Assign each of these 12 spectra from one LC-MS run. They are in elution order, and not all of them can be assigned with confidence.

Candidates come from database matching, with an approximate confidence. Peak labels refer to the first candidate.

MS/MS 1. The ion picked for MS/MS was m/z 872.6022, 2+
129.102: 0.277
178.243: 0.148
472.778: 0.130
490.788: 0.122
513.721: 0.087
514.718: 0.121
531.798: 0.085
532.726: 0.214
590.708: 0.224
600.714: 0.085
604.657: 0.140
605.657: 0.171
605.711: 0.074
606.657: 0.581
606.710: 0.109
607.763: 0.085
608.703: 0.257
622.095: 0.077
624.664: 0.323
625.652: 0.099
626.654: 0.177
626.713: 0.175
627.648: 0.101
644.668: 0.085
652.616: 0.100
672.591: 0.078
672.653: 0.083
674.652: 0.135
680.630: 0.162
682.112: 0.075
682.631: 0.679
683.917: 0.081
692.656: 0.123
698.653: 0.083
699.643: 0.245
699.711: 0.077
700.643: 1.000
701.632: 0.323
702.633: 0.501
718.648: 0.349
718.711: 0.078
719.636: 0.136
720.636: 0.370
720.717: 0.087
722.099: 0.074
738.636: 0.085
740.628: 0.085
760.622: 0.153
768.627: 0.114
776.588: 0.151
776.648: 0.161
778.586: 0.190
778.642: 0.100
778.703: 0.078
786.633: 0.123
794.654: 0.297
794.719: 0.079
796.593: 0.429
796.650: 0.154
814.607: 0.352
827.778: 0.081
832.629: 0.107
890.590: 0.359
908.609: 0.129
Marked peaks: no assignments
Likeliest peptide: unassigned

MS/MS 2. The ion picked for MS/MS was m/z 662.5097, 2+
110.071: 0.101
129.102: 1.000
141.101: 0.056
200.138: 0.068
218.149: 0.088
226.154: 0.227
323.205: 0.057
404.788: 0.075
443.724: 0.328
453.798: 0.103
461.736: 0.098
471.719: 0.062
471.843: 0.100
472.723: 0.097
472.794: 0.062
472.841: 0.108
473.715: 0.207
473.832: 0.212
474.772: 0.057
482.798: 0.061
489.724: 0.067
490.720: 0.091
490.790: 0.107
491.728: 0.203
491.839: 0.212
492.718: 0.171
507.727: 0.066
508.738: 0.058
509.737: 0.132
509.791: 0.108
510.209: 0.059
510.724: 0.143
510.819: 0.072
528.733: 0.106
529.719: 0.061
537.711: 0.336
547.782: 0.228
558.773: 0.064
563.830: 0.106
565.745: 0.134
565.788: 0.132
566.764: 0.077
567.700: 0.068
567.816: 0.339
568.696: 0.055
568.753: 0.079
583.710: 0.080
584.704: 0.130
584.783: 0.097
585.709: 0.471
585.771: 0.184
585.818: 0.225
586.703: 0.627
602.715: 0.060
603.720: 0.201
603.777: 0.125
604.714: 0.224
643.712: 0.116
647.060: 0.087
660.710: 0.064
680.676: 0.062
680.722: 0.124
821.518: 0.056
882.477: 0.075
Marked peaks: no assignments
Likeliest peptide: no peptide assigned

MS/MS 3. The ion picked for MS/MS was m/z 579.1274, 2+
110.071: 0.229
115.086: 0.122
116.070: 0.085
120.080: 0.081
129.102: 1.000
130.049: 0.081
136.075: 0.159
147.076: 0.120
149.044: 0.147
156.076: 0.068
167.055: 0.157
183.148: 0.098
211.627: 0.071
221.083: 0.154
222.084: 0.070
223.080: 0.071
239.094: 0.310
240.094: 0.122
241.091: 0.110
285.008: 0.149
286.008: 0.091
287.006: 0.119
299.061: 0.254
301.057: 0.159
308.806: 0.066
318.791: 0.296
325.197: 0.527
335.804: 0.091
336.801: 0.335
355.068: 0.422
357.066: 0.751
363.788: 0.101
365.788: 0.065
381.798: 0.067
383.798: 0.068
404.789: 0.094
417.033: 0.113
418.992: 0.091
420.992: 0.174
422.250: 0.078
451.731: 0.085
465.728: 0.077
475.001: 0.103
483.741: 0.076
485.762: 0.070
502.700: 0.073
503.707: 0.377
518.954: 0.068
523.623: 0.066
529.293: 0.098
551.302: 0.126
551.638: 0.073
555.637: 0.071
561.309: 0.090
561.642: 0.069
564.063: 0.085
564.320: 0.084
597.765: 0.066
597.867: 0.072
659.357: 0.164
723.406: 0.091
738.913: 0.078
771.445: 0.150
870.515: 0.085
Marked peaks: no assignments
Likeliest peptide: no peptide assigned

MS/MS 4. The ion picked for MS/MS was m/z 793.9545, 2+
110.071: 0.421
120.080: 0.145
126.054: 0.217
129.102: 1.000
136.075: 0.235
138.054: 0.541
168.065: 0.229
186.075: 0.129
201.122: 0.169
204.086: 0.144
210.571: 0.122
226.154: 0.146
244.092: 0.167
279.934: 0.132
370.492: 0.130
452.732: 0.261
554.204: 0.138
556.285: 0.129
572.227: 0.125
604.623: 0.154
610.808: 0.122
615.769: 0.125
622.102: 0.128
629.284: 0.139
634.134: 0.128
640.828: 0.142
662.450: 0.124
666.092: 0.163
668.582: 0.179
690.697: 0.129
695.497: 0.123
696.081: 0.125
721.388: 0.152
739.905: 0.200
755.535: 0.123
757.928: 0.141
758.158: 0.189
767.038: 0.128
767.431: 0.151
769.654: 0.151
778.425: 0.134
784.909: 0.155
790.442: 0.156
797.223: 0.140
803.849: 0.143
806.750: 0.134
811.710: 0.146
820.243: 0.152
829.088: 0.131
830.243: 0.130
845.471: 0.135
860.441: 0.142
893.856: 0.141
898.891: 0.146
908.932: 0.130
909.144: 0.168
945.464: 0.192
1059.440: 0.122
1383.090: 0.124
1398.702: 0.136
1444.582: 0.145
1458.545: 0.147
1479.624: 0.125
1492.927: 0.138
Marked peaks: no assignments
Likeliest peptide: none found

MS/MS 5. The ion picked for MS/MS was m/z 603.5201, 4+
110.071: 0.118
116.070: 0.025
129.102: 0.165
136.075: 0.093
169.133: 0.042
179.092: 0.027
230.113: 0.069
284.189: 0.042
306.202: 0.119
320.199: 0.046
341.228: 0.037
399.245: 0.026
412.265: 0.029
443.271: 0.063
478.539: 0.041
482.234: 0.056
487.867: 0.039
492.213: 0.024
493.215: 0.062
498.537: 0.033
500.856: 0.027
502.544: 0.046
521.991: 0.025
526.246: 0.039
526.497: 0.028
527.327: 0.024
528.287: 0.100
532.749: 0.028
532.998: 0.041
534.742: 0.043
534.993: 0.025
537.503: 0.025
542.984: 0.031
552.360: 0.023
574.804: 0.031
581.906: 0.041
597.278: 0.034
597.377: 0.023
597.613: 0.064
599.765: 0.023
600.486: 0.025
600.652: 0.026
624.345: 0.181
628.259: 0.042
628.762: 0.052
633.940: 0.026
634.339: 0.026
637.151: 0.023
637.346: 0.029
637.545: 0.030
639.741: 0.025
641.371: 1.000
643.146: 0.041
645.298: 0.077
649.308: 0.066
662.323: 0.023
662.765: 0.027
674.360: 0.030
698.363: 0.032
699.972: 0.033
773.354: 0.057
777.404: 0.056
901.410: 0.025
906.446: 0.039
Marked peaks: no assignments
Likeliest peptide: no confident match

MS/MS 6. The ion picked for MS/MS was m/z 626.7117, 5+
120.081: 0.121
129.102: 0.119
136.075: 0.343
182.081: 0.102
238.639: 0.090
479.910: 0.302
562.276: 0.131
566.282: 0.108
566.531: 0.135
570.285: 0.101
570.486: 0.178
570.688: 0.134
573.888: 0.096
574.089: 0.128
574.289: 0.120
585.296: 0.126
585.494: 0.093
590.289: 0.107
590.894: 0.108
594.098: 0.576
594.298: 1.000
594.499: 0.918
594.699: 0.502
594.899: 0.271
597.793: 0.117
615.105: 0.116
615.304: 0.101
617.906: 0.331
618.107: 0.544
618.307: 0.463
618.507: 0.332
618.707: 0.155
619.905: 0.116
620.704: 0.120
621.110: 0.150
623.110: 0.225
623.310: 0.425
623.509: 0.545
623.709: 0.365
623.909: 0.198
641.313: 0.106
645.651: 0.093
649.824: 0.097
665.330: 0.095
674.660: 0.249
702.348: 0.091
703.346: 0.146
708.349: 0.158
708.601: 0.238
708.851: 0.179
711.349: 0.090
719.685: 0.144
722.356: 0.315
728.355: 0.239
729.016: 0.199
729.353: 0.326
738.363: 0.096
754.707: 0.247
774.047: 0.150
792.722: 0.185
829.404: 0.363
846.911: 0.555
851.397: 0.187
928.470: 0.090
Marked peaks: no assignments
Likeliest peptide: unknown

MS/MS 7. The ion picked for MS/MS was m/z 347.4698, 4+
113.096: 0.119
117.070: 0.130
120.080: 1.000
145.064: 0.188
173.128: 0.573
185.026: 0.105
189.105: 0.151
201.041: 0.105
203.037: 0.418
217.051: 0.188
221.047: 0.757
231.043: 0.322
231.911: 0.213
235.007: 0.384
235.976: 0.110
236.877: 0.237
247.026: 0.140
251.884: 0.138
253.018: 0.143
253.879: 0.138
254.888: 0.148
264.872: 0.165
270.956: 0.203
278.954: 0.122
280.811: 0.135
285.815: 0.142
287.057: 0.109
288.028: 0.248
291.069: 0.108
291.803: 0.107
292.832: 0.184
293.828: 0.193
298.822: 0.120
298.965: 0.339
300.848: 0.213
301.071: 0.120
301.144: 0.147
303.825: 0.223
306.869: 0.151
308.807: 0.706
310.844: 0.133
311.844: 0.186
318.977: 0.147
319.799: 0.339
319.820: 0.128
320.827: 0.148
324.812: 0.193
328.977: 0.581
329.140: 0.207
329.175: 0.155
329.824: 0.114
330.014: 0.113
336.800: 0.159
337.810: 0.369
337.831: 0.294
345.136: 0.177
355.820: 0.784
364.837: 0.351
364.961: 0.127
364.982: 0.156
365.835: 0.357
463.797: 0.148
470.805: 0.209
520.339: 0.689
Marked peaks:
* 470.81 = y8(2+)
* 520.34 = y9(2+) +V
* 120.08 = imm. F
Likeliest peptide: FSLVARKLSRPL (unlikely)

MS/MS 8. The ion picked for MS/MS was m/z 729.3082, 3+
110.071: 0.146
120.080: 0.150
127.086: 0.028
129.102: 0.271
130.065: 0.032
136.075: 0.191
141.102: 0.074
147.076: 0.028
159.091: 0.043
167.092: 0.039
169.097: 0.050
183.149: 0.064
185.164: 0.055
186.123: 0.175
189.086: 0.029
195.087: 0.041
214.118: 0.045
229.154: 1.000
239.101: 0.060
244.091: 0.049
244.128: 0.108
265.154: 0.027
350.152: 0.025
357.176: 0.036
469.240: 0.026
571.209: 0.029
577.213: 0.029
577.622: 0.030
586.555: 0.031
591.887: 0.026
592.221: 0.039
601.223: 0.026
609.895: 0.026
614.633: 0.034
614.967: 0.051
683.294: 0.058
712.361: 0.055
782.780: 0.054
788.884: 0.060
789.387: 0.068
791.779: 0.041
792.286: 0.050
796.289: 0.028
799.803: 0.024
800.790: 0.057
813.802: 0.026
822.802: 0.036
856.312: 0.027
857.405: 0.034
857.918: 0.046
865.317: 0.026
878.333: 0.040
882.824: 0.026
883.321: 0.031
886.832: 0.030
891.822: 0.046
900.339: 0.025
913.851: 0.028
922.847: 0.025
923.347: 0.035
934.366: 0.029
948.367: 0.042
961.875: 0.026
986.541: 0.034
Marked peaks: no assignments
Likeliest peptide: not identified

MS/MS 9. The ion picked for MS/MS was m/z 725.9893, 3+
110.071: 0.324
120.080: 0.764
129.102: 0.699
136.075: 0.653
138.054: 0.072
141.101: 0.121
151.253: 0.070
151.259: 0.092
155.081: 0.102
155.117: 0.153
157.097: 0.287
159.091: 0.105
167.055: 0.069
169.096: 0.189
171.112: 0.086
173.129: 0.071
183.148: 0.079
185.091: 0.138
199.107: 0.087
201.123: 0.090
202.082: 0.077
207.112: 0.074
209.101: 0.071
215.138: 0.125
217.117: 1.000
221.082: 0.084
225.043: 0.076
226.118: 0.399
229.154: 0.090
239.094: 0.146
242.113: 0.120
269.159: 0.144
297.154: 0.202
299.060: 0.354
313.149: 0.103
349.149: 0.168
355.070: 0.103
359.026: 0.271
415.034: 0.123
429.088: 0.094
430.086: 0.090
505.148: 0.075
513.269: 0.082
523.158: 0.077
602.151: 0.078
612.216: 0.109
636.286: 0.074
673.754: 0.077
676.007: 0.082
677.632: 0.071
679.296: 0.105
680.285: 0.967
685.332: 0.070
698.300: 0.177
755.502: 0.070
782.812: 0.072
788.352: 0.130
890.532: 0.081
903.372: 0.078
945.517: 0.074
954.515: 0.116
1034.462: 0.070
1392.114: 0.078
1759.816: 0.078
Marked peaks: no assignments
Likeliest peptide: none found

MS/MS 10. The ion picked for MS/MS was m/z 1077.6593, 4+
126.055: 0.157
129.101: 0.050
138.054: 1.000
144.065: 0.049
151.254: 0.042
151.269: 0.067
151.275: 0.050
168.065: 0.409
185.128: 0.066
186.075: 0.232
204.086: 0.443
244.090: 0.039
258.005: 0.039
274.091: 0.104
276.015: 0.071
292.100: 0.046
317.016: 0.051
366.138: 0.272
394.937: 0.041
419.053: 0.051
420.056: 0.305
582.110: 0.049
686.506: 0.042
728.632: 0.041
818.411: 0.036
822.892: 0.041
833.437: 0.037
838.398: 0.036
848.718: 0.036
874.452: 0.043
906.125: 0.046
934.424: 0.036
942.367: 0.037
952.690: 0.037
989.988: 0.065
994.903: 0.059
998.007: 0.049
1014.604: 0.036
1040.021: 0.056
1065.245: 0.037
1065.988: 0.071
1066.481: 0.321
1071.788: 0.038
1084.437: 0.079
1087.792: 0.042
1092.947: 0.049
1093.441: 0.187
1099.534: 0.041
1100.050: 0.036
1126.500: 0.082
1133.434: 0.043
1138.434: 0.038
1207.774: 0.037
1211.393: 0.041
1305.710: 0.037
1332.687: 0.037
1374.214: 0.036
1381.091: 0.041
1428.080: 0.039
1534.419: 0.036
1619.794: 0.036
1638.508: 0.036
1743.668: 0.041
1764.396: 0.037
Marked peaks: no assignments
Likeliest peptide: no confident match

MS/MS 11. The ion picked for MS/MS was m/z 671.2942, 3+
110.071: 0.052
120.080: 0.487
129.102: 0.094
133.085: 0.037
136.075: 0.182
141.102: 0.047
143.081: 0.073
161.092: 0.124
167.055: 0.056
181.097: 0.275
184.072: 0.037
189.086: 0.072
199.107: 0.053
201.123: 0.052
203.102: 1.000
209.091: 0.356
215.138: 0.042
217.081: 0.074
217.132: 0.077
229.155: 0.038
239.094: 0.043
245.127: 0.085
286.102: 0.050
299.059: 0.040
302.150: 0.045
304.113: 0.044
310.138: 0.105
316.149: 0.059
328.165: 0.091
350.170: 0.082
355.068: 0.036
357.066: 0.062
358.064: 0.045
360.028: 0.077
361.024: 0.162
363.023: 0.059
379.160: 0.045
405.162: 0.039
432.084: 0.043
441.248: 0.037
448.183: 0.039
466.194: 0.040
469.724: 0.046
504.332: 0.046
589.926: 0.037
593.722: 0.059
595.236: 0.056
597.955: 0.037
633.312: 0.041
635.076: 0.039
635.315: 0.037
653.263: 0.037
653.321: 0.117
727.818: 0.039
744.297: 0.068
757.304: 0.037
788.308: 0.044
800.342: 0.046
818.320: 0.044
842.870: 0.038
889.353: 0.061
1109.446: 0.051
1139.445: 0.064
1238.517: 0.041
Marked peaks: no assignments
Likeliest peptide: unknown

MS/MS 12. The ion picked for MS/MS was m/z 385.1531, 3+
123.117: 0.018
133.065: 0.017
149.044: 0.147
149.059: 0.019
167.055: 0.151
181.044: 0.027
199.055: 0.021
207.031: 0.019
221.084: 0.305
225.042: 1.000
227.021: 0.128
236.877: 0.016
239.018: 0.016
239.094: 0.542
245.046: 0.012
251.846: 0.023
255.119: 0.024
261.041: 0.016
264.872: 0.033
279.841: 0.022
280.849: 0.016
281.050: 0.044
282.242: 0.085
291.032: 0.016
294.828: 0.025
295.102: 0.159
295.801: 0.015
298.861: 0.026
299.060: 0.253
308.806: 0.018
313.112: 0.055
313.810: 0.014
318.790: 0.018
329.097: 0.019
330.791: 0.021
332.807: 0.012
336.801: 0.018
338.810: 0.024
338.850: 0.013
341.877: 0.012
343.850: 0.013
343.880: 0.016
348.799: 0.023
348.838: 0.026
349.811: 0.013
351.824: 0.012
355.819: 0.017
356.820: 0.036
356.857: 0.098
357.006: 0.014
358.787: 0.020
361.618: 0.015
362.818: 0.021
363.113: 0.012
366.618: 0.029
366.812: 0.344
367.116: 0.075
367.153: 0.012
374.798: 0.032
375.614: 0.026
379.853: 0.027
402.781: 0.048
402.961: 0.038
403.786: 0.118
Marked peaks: no assignments
Likeliest peptide: unknown

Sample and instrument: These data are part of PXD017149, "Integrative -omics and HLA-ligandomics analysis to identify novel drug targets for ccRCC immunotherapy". The origin of the sample is Homo sapiens. Digestion enzyme: none used. Precursors were fragmented using HCD; instrument: LTQ Orbitrap.